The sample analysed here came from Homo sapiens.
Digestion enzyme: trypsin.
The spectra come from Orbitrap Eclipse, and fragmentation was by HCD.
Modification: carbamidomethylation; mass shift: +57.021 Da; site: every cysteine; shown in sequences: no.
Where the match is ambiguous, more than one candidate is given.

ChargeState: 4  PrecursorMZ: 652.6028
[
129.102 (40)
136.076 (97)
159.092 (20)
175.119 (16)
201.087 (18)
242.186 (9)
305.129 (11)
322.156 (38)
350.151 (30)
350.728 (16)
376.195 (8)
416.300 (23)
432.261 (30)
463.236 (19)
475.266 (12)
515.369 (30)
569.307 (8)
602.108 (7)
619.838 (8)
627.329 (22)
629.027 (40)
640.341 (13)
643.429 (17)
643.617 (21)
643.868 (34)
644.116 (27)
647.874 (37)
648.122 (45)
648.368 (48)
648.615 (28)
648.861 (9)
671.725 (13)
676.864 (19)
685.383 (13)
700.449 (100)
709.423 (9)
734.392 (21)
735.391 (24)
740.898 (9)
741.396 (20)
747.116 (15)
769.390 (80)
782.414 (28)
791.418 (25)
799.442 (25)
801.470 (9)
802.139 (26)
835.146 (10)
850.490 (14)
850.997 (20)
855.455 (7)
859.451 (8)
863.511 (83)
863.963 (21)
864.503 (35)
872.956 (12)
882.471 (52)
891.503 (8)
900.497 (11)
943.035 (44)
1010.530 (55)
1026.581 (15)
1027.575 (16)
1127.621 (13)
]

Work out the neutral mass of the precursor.
Using (m/z − 1.00728) × 4, the mass is 2606.382 Da.

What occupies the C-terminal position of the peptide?
Arginine, R.

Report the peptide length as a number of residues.
It has 22 residues.

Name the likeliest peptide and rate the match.
(ac)-AALRDAEIQKDVQTYYGQVLKR, 99%

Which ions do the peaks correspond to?
136.08 is imm(Y); 175.12 is y1+; 201.09 is int. AE; 242.19 is int. LK; 350.73 is y6++; 376.20 is b7-H2O++; 416.30 is y3+; 432.26 is y7++; 515.37 is y4+; 569.31 is b5+; 619.84 is y10-NH3++; 627.33 is b11++; 640.34 is b6+; 643.43 is y5+; 676.86 is b12++; 700.45 is y6+; 735.39 is y12++; 740.90 is b13++; 741.40 is a7+; 769.39 is b7+; 782.41 is b14-H2O++; 791.42 is b14++; 799.44 is y13++; 863.51 is y7+; 872.96 is b15++; 882.47 is b8+; 1010.53 is b9+; 1026.58 is y8+; 1127.62 is y9+

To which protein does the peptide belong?
Arsenite methyltransferase (AS3MT, Q9HBK9), residues 2 to 23.

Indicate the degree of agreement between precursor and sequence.
Calculation gives m/z 652.6027, hence an error of +0.2 ppm.

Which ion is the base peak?
The identity of the m/z 700.449 peak is y6+: the last 6 residues (GQVLKR), charge 1+.

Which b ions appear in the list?
b5, b6, b7, b8, b9, b11, b12, b13, b14 and b15.